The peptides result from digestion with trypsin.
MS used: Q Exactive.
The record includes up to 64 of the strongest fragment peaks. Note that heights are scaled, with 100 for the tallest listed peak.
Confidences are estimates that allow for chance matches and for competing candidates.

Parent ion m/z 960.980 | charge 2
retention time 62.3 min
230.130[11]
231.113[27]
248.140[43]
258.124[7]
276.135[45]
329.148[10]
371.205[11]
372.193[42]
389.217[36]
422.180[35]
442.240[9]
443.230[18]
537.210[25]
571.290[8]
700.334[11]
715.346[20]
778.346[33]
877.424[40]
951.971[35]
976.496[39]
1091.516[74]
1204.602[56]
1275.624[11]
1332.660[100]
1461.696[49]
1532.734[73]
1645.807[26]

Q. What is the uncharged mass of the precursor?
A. Take the m/z, subtract 1.00728, multiply what remains by 2, and you get 1919.945 Da.

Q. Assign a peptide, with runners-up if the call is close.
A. QFIAEGAIDVVQIDSC[Carbamidomethyl]R (confidence 0.99)

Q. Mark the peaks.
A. 422.180: y3, 537.210: y4, 778.346: y6, 877.424: y7, 976.496: y8, 1091.516: y9, 1204.602: y10, 1275.624: y11, 1332.660: y12, 1461.696: y13, 1532.734: y14, 1645.807: y15, 276.135: b2, 389.217: b3, 258.124: b2-18, 371.205: b3-18, 372.193: b3-17, 442.240: b4-18, 443.230: b4-17, 571.290: b5-18, 700.334: b7-17, 248.140: a2, 951.971: precursor-18^2, 329.148: AEGA internal

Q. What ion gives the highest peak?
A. m/z 1332.660 = y12; the last 12 residues (GAIDVVQIDSCR), charge 1+.

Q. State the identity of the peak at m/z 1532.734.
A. The signal at m/z 1532.734 is annotated y14: the last 14 residues (AEGAIDVVQIDSCR), charge 1+.